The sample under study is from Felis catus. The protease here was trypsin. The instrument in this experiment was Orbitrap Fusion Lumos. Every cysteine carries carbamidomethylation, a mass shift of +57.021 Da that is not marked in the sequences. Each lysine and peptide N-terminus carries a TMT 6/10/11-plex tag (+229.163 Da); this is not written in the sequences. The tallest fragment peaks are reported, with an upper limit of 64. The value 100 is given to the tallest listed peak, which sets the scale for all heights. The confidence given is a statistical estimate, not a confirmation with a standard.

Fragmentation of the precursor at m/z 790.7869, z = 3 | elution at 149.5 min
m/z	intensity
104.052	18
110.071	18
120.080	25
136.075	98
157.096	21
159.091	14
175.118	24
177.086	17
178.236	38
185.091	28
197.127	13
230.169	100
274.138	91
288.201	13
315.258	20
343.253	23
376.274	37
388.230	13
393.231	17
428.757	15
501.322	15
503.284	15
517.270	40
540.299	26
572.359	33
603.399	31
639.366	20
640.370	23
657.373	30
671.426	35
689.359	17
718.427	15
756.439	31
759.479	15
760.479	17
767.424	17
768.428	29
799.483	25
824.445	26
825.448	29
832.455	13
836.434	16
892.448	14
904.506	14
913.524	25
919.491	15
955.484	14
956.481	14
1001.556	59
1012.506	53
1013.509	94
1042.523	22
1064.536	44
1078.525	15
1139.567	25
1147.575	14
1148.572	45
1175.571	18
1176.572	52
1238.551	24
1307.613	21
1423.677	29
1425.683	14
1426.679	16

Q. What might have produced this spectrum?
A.
1) SAIAVQGGLTELPWDGGLK: 99%

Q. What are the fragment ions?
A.
* 159.091 = imm(W)
* 230.169 = intact tag
* 376.274 = y1
* 501.322 = b3
* 572.359 = b4
* 603.399 = y4
* 671.426 = b5
* 718.427 = y5
* 799.483 = b6
* 904.506 = y6
* 913.524 = b8
* 1001.556 = y7
Further peaks fit a co-eluting peptide: LCWFLDEAAAR (2+), giving y1 175.118, y4 388.230, b2 503.284, y5 517.270, b3 689.359, b4 836.434, y8 892.448, b6 1064.536, y9 1078.525, y10 1238.551